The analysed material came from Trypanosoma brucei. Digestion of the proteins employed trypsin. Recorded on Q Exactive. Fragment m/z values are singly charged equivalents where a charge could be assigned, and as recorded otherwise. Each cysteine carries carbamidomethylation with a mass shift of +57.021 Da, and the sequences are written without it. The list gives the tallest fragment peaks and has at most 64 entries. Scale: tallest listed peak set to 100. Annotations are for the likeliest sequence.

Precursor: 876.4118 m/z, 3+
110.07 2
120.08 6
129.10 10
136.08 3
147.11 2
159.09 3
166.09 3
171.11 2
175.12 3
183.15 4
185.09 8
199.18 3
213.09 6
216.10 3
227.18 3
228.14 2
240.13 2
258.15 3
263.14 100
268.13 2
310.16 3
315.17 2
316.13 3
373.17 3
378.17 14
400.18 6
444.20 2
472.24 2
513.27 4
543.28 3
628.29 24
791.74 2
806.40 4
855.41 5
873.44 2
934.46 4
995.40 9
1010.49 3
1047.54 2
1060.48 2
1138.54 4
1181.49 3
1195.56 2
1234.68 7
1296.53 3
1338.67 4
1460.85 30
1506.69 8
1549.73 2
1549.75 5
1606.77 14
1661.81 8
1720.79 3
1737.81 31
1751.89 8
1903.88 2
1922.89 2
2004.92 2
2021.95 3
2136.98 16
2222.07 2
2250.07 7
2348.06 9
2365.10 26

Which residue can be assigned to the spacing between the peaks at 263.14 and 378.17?
A difference of 115.03 is observed; it matches aspartate (D), residue mass 115.03.

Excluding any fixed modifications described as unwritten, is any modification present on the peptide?
Yes, it bears biotinylation on K13.

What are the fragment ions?
m/z 166.09: y1+
m/z 263.14: y2+
m/z 378.17: y3+
m/z 258.15: b2+
m/z 373.17: b3+
m/z 472.24: b4+
m/z 543.28: b5+
m/z 873.44: b9+
m/z 1010.49: b10+
m/z 1138.54: b11+
m/z 1195.56: b12+
m/z 1549.75: b13+
m/z 1606.77: b14+
m/z 1737.81: b15+
m/z 2136.98: b19+
m/z 2250.07: b20+
m/z 2365.10: b21+
m/z 1060.48: y10-H2O+
m/z 1922.89: y16-H2O+
m/z 240.13: b2-H2O+
m/z 1720.79: b15-NH3+
m/z 1903.88: b17-H2O+
m/z 2004.92: b18-H2O+
m/z 2348.06: b21-NH3+
m/z 2222.07: a20+
m/z 171.11: internal VA
m/z 185.09: internal PS
m/z 213.09: internal DP
m/z 216.10: internal TN
m/z 228.14: internal NI
m/z 315.17: internal VASG
m/z 400.18: internal PSTN
m/z 513.27: internal PSTNI
m/z 628.29: internal PSTNID
m/z 110.07: immonium H
m/z 120.08: immonium F

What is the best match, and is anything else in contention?
KEDVASGSVHQGK[Biotin]GMPSTNIDPF
Match confidence: 0.90

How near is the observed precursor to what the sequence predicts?
Error -0.8 ppm vs. calculated m/z 876.4125.

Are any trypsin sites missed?
1, namely after K1.